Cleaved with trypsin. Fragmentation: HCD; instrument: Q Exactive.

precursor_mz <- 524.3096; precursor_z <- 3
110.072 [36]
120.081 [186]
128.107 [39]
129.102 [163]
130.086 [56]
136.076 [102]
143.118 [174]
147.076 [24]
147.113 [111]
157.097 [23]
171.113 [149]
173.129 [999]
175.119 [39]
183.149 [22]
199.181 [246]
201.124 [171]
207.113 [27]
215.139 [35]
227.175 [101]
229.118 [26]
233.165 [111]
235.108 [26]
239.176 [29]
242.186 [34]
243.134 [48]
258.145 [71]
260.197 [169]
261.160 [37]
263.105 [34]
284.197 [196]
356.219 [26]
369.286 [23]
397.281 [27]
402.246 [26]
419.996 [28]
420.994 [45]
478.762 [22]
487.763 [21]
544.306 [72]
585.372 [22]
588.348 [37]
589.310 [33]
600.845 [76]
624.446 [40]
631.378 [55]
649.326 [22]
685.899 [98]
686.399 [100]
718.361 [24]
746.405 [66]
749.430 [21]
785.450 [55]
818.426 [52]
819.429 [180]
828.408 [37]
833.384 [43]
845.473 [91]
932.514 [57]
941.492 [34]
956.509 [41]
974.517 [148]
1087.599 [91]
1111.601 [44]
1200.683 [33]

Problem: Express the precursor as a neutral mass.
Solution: Neutral mass: 1569.907 Da; formula: (m/z − 1.00728) × 3.

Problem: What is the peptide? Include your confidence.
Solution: SLGILLEVDKQDLK
Match confidence: 99%

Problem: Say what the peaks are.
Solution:
- 129.102: y(1)-18
- 130.086: y(1)-17
- 143.118: int LG-28
- 147.113: y(1)
- 171.113: int LG
- 173.129: a(2)
- 199.181: int IL-28
- 201.124: b(2)
- 215.139: int LE-28
- 227.175: int IL
- 229.118: int EV
- 242.186: y(2)-18
- 243.134: int LE
- 258.145: b(3)
- 260.197: y(2)
- 284.197: int LGI
- 356.219: int LLE
- 397.281: int LGIL
- 487.763: y(8)^2+
- 544.306: y(9)^2+
- 600.845: y(10)^2+
- 631.378: y(5)
- 685.899: y(12)^2+
- 686.399: y(12)^2+ M+1
- 746.405: y(6)
- 845.473: y(7)
- 956.509: y(8)-18
- 974.517: y(8)
- 1087.599: y(9)
- 1200.683: y(10)

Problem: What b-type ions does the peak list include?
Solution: b2 and b3.

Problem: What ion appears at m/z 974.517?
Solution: The peak at m/z 974.517 comes from y(8), that is, the last 8 residues (EVDKQDLK), charge 1+.

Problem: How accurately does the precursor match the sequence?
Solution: m/z calculated: 524.3065. Resulting error: +5.8 ppm.

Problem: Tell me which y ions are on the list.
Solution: y1, y2, y5, y6, y7, y8, y9, y10 and y12.